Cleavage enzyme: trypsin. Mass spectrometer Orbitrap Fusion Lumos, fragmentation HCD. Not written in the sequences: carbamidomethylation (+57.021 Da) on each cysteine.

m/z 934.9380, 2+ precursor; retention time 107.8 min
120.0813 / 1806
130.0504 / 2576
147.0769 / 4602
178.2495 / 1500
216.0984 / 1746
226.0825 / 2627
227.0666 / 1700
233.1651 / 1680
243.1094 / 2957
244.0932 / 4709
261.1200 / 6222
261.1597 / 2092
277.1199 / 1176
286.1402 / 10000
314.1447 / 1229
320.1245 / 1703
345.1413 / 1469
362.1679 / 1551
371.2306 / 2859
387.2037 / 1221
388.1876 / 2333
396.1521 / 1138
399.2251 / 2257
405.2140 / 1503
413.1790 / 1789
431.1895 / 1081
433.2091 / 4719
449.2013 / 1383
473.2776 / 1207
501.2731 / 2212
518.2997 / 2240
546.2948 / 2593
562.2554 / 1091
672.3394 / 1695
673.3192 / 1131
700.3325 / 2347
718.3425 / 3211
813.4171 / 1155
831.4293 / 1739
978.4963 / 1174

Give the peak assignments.
mz,ion
120.0813,Imm-F
130.0504,y1-NH3
147.0769,y1
216.0984,QS internal
233.1651,LF-CO internal
243.1094,y2-H2O
244.0932,y2-NH3
261.1200,y2
261.1597,LF internal
277.1199,FE internal
286.1402,b3
314.1447,ANQ internal
320.1245,FGD internal
345.1413,y3-NH3
362.1679,y3
371.2306,a4
399.2251,b4
431.1895,y4-H2O
433.2091,GDLF internal
449.2013,y4
518.2997,a5
546.2948,b5
700.3325,b7-H2O
718.3425,b7
813.4171,b8-H2O
831.4293,b8
978.4963,b9

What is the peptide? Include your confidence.
1. LGDLFGDLFEANQSTNQ (prob. 99%)

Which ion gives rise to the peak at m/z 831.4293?
m/z 831.4293 represents b8, namely the first 8 residues (LGDLFGDL), charge 1+.

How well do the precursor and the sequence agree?
Using the theoretical m/z of 934.9367, one obtains an error of +1.4 ppm.

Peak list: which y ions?
y1, y2, y3 and y4.